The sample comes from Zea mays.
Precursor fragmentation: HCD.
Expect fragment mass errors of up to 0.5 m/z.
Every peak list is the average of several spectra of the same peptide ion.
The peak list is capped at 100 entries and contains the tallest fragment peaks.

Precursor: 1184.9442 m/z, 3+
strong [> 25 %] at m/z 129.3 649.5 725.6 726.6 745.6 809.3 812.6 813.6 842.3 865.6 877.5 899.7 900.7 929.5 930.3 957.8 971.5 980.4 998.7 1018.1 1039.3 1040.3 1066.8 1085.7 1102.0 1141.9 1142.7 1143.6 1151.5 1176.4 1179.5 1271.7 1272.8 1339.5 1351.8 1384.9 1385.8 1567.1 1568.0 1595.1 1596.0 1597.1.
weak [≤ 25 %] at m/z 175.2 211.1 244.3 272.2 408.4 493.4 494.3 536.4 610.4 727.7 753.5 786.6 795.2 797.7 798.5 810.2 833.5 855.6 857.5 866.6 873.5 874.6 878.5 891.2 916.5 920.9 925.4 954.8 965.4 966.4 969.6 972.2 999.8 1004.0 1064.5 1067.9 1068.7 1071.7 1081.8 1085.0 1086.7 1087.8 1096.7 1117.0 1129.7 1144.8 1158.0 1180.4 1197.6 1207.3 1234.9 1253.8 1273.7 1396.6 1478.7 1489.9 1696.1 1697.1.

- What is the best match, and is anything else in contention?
  KYEDLLDGSGSSVHQIQTPIIEGSVSSPVVSAPR (0.99)

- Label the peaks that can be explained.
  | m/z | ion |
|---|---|
| 1142.7 | y12 |
| 1595.1 | y16 |
| 809.3 | b15²⁺ |
| 1271.7 | y13 |
| 1596.0 | y16 M+1 |
| 899.7 | y9 |
| 1143.6 | y12 M+1 |
| 725.6 | y7 |
| 1085.7 | y11 |
| 1272.8 | y13 M+1 |
| 980.4 | b18²⁺ |
| 1141.9 | b21²⁺ |
| 877.5 | b7 |
| 929.5 | b17²⁺ |
| 998.7 | y10 |
| 1384.9 | y14 |
| 649.5 | b5 |
| 726.6 | y7 M+1 |
| 865.6 | b16²⁺ |
| 1567.1 | y31²⁺ |
| 812.6 | y8 |
| 1151.5 | y22²⁺ |
| 1102.0 | y21²⁺ |
| 1351.8 | b13 |
| 900.7 | y9 M+1 |
| 878.5 | b7 M+1 |
| 1697.1 | y17 M+1 |
| 536.4 | b4 |
| 1234.9 | b23²⁺ |
| 1696.1 | y17 |
| 1086.7 | y11 M+1 |
| 1396.6 | y28²⁺ |
| 175.2 | y1 |
| 999.8 | y10 M+1 |
| 1085.0 | b20²⁺ |
| 916.5 | b8-H2O |
| 211.1 | b3²⁺ |
| 1253.8 | y13-H2O |
| 272.2 | y2 |

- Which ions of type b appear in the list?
  b3, b4, b5, b7, b13, b15, b16, b17, b18, b20, b21 and b23.

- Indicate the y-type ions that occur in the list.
  y1, y2, y7, y8, y9, y10, y11, y12, y13, y14, y16, y17, y21, y22, y28 and y31.

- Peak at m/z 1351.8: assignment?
  The peak at m/z 1351.8 is b13: the first 13 residues (KYEDLLDGSGSSV), charge 1+.